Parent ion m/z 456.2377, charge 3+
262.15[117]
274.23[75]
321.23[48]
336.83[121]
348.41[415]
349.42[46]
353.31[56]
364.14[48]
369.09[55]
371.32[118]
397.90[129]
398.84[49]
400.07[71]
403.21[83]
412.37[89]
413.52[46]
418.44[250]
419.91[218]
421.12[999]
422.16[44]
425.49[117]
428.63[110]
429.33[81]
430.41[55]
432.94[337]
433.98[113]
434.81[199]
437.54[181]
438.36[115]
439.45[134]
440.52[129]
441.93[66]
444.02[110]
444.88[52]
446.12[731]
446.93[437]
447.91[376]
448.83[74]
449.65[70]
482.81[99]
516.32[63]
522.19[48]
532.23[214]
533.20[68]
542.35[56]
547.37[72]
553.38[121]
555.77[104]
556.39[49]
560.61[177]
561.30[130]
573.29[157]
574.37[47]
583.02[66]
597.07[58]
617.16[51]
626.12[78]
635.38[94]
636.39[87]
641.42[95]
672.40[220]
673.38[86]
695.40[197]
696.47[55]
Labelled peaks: 274.23 y2, 403.21 y3, 532.23 y4, 695.40 y5, 348.41 y5^2, 397.90 y6^2, 573.29 b5, 672.40 b6, 336.83 b6^2, 418.44 b7^2, 482.81 b8^2, 547.37 b9^2, 533.20 y4+i, 574.37 b5+i, 673.38 b6+i, 696.47 y5+i
Ranked matches:
* RISSEVYEEVR 99%
Molecular formula: C58H95N17O21
Error: +1.8 ppm
Bonds covered: 5 of 10
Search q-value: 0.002

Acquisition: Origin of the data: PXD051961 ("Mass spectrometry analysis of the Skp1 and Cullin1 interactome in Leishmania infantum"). The sample was prepared from Leishmania infantum. Experimental condition: material: promastigote cells; genotype: 3xmyc-mCherry::SKP1 tagged; treatment: anti-myc pull-down, bait SKP1; extract: anti-myc immunoprecipitate, on-bead tryptic digest. Proteolytic enzyme: trypsin. The instrument in this experiment was LTQ Orbitrap Velos; ions were fragmented by CID. Low-resolution MS/MS; allow 0.5 m/z on fragment masses.